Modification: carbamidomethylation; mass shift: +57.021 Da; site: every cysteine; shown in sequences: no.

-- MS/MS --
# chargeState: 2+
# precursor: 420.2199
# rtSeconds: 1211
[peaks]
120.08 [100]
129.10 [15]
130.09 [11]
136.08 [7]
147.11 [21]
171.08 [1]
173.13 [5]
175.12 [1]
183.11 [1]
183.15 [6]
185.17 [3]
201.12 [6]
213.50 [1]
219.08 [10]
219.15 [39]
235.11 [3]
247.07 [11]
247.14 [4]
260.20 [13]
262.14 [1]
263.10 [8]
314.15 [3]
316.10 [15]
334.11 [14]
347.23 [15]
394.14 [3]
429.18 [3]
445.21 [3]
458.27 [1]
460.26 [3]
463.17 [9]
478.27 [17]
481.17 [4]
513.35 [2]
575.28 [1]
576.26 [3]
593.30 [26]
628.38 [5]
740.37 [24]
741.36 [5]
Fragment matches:
m/z 120.08: F immonium
m/z 129.10: y1-H2O
m/z 130.09: y1-NH3
m/z 147.11: y1
m/z 173.13: int. SI-CO
m/z 183.11: int. SI-H2O
m/z 201.12: int. SI
m/z 219.08: int. MS
m/z 219.15: a2
m/z 235.11: int. FD-CO
m/z 247.07: int. DM
m/z 247.14: b2
m/z 260.20: y2
m/z 263.10: int. FD
m/z 316.10: int. DMS-H2O
m/z 334.11: int. DMS
m/z 347.23: y3
m/z 394.14: int. FDM
m/z 460.26: y4-H2O
m/z 478.27: y4
m/z 481.17: int. FDMS
m/z 575.28: y5-H2O
m/z 593.30: y5
m/z 740.37: y6
Ranked matches:
1) VFDMSIK, firm, 99%
Modifications: none; Chemical formula: C38H62N8O11S; Calculated monoisotopic mass: 838.4259 Da; Error: -0.7 ppm; Explained intensity: 87%; Backbone bonds with an ion: 6 of 6; Neutral mass: 838.425 Da; Residues whose order the peaks leave open: none

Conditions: Proteolytic enzyme: trypsin. The mass spectrometer was Q Exactive.